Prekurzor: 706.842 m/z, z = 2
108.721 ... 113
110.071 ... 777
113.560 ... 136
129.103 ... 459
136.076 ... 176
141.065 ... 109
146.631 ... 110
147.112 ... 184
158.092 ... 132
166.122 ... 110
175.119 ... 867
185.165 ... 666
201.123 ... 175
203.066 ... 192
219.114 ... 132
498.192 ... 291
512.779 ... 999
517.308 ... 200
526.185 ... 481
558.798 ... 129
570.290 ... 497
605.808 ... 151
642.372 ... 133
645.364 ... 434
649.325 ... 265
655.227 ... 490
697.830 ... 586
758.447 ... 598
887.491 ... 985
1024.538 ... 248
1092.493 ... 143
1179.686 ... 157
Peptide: DSADHELQQTIR
P(correct): 0.99
Mods: none; Formula: C57H93N19O23; Monoisotopic mass: 1411.6692 Da; Share of listed intensity explained: 74%; Protein match: Uncharacterized protein (TRIADDRAFT_24598, B3RUE9); Protein positions: 117-128; Precursor neutral mass: 1411.669 Da; Residues the ladder does not order: Q9-I11
Fragment annotation: 110.071 [imm. H], 158.092 [y1-NH3+], 175.119 [y1+], 203.066 [b2+], 498.192 [a5+], 512.779 [y8++], 517.308 [y4+], 526.185 [b5+], 570.290 [y9++], 605.808 [y10++], 645.364 [y5+], 649.325 [y11++], 655.227 [b6+], 697.830 [parent-H2O++], 758.447 [y6+], 887.491 [y7+], 1024.538 [y8+]

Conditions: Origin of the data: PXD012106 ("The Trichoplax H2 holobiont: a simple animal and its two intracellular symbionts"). The biological source of the sample is Trichoplax sp. H2. Proteins were digested with trypsin. MS instrument: Q Exactive | fragmentation: HCD.